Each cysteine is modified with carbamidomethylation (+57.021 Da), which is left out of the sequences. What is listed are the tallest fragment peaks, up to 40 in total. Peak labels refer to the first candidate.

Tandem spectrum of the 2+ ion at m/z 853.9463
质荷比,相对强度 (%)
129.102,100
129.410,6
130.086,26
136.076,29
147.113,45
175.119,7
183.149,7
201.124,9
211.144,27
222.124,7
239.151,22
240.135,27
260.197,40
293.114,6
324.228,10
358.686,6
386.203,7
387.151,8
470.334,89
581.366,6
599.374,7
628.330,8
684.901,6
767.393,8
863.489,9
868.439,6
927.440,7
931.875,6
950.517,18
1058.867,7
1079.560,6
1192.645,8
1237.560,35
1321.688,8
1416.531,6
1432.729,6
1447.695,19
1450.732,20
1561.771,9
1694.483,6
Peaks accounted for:
129.102	y1-H2O
470.334	y4
147.113	y1
260.197	y2
1237.560	b10
136.076	Y immonium
240.135	b2-NH3
211.144	int. PL
130.086	y1-NH3
239.151	b2-H2O
1450.732	y12
1447.695	b12
950.517	y8
324.228	int. PLL
1561.771	y13-NH3
863.489	y7
1321.688	y11
387.151	int. QEE
1192.645	y10
628.330	b5
927.440	b8-H2O
386.203	b3
599.374	y5
183.149	int. PL-CO
293.114	int. YE
1079.560	y9
581.366	y5-H2O
1432.729	y12-H2O
Call: KQEELESTYEPLLK
Conf.: 0.99
Competing matches: none in contention
Intensity explained: 89%
Cleavages seen: 10 of 13
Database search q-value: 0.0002
Precursor neutral mass: 1705.878 Da
Residues whose order the peaks leave open: K1-Q2, T8-Y9, P11-L12

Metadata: The proteins had been digested by trypsin. Spectra from Q Exactive.